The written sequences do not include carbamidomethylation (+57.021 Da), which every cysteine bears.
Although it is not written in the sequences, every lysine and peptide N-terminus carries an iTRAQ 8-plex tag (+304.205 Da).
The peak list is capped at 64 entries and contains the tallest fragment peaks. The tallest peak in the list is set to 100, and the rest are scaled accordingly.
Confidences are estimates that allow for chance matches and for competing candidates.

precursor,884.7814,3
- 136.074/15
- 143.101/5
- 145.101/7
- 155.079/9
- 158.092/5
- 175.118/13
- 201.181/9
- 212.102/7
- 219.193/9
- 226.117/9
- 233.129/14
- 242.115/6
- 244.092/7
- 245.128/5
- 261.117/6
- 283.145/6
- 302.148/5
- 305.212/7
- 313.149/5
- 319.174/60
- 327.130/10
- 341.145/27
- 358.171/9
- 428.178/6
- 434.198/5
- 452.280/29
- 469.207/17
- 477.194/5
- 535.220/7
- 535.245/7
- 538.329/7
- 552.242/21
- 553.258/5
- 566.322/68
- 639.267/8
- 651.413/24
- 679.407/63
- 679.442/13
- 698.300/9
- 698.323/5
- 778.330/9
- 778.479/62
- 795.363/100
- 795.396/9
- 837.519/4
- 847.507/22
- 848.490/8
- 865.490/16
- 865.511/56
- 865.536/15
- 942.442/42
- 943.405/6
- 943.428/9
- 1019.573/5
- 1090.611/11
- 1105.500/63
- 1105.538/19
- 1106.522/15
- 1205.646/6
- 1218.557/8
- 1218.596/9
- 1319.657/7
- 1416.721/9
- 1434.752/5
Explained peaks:
- y1, 175.118
- y3, 319.174
- y4, 434.198
- y5, 535.245
- y6, 698.300
- y7, 795.363
- y8, 942.442
- y9, 1105.500
- y9²⁺, 553.258
- y10, 1218.596
- b1, 452.280
- b2, 566.322
- b3, 679.407
- b4, 778.479
- b5, 865.511
- b7, 1019.573
- b8, 1090.611
- b9, 1205.646
- b11, 1434.752
- y1-NH3, 158.092
- y2-NH3, 245.128
- y3-NH3, 302.148
- y6-NH3²⁺, 341.145
- y7-NH3, 778.330
- b5-H2O, 847.507
- b5-NH3, 848.490
- b11-H2O, 1416.721
- a2, 538.329
- a3, 651.413
- int. PGA, 226.117
- int. SPG, 242.115
- int. DQ, 244.092
- int. SPGA, 313.149
- int. PGADQ, 469.207
- int. PYTD, 477.194
- immonium Y, 136.074
- tag ion, 305.212
Shortlist:
* FNIVSPGADQTIYFPYTDGSR (0.99)
PTMs: only the fixed ones
Precursor error: +1.9 ppm
Explained intensity: 76%
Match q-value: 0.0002
Measured neutral mass: 2651.322 Da

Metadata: The analysed material came from Arachis hypogaea. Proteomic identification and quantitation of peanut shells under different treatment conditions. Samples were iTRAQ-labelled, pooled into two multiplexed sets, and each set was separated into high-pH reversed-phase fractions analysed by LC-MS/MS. Sample details: run type: fraction series; material: shell; extract: high-pH reversed-phase peptide fraction; itraq channels: mixed treatment conditions. The digestion used trypsin. The instrument in this experiment was TripleTOF 5600.